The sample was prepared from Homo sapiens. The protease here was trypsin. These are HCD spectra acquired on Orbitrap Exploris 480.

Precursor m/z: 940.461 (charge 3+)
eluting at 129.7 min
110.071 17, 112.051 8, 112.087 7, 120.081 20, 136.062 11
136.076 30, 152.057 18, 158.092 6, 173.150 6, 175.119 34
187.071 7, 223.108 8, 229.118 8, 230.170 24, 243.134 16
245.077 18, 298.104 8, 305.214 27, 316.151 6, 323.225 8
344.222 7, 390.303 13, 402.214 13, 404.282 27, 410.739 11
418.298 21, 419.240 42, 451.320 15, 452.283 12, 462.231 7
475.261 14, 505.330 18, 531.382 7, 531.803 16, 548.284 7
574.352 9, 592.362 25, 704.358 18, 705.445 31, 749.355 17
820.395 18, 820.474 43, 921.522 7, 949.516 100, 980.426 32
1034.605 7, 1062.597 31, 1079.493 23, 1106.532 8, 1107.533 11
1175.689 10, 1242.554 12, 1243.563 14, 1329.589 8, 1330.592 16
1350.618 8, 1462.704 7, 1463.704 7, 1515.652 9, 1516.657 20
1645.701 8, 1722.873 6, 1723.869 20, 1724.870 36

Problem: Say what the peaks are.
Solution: b6 at 949.516; b5 at 820.474; y3 at 419.240; y1 at 175.119; y8 at 980.426; b4 at 705.445; b7 at 1062.597; imm(Y) at 136.076; b1 at 404.282; tag ion at 305.214; b3 at 592.362; y9 at 1079.493; imm(F) at 120.081; y7 at 820.395; b2 at 505.330; int(DE) at 245.077; y6 at 749.355; int(EL) at 243.134; y10 isotope at 1243.563; y3-NH3 at 402.214; y10 at 1242.554; b8 at 1175.689; b3-H2O at 574.352; y13 at 1515.652; y11 at 1329.589; int(LD) at 229.118; imm(R-NH3) at 112.087; y4 at 548.284; a6 at 921.522; a7 at 1034.605; int(EG) at 187.071; b13-H2O at 1722.873; int(SLD) at 316.151; y1-NH3 at 158.092

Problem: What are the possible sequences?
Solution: (tmtpro)-VTSLDELLEGESYVC(cam)ASNEPFR
Est. probability: 0.99
Likely interfering peptide: (tmtpro)-ILGADTSVDLEETGR (2+, m/z 940.50): y4 at 462.231; b2 at 531.382; y6 at 704.358; y10 at 1106.532; y14 at 1462.704